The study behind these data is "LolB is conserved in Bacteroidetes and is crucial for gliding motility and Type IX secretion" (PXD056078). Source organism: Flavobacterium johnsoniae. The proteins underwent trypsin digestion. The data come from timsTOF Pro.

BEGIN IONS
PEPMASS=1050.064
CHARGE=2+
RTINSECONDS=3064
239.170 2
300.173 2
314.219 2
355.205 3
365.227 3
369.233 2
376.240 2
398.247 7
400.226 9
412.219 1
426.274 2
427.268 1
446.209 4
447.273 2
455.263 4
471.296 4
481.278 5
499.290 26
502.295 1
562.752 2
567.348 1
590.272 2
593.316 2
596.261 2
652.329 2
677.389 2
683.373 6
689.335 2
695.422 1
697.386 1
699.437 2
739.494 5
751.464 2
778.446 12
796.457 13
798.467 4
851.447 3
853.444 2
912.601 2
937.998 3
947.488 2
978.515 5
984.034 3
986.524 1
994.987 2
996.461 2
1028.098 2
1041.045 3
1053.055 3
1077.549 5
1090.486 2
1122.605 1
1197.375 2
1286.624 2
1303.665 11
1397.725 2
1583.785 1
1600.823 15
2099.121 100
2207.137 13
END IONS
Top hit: GGIAVTPSIPEVQQEFASLR (85%); another sequence or form (15%)
Modified residues: none | Calculated monoisotopic mass: 2098.1059 Da | Bonds covered: 6 of 19 | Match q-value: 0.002 | Source protein: Ferritin (SAMN05444388_109126, A0A1M5S586) | Protein positions: 74-93 | Protein's organism: Flavobacterium johnsoniae | Observed mass: 2098.113 Da | Specificity: one end was not made by the enzyme | Residues the ladder does not order: G1-V5, P7-S8, P10-E11, Q13-R20
Fragment annotation:
398.247 → b(5)
471.296 → a(6)
481.278 → b(6)-18
499.290 → b(6)
652.329 → y(11)^2+
683.373 → b(8)
778.446 → b(9)-18
796.457 → b(9)
851.447 → y(15)^2+
978.515 → y(8)
984.034 → y(18)-18^2+
1041.045 → precursor-18^2+
1077.549 → y(9)
1286.624 → y(11)-17
1303.665 → y(11)
1583.785 → y(14)-17
1600.823 → y(14)
2099.121 → precursor